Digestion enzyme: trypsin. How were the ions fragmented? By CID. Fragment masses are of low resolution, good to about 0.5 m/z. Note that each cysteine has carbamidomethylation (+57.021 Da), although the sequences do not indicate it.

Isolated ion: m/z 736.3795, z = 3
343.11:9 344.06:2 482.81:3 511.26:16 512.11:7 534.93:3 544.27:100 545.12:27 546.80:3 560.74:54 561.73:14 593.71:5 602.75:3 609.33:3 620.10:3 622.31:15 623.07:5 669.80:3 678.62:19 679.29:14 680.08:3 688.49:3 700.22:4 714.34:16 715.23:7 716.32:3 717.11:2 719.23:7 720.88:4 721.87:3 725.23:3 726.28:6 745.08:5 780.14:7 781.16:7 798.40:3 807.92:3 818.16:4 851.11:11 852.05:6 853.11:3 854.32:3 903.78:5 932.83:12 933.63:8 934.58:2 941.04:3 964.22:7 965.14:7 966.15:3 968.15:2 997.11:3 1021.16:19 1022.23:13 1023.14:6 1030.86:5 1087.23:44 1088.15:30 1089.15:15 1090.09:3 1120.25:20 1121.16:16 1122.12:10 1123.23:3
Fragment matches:
544.27: y11²⁺
560.74: b10²⁺
1087.23: y11
1088.15: y11 M+1
1120.25: b10
678.62: y14²⁺
1021.16: b9
714.34: y15²⁺
511.26: b9²⁺
1121.16: b10 M+1
622.31: y13²⁺
1022.23: b9 M+1
932.83: b18²⁺
851.11: b7
343.11: y3
780.14: b6
964.22: b8
852.05: b7 M+1
593.71: y12²⁺
818.16: y8
First choice: VYCPLFAIGVPGDFN(+0.98)GGVPVK (0.80); or something unlisted (0.20)
Neutral mass: 2206.117 Da